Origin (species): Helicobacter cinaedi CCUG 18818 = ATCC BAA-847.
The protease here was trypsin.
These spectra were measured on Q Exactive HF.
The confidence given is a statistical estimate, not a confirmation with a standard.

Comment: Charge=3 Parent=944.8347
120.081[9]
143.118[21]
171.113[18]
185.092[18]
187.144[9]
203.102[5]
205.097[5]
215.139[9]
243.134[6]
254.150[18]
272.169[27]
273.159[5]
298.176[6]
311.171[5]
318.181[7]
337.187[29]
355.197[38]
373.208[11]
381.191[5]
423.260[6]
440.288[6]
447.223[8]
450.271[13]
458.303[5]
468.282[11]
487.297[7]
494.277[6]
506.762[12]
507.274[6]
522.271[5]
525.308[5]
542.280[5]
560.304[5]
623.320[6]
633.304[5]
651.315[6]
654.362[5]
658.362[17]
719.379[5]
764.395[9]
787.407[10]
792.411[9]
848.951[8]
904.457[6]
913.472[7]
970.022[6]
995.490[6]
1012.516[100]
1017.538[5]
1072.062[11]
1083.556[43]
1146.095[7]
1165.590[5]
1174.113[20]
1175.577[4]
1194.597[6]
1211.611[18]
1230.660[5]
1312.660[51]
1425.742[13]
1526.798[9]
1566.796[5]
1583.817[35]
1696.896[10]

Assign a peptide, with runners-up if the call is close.
GLTTLGFGFLEIGTITQAPQEGNSKPR, very strong, 99%

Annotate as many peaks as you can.
272.17 y2, 487.30 y4, 658.36 y6, 787.41 y7, 1012.52 y9, 506.76 y9²⁺, 1083.56 y10, 542.28 y10²⁺, 1211.61 y11, 1312.66 y12, 1425.74 y13, 1526.80 y14, 1583.82 y15, 792.41 y15²⁺, 1696.90 y16, 848.95 y16²⁺, 913.47 y17²⁺, 970.02 y18²⁺, 1072.06 y20²⁺, 1174.11 y22²⁺, 1230.66 y23²⁺, 171.11 b2, 373.21 b4, 995.49 y9-NH3, 1194.60 y11-NH3, 1566.80 y15-NH3, 1165.59 y22-NH3²⁺, 254.15 b3-H2O, 355.20 b4-H2O, 468.28 b5-H2O, 525.31 b6-H2O, 143.12 a2, 185.09 TT-H2O internal, 187.14 LT-CO internal, 203.10 TT internal, 205.10 GF internal, 215.14 LT internal, 243.13 LE internal, 318.18 LGF internal, 447.22 GFLE internal, 120.08 F immonium

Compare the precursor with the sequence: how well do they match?
Theoretical m/z 944.8345; mass error +0.2 ppm.

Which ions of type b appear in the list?
b2 and b4.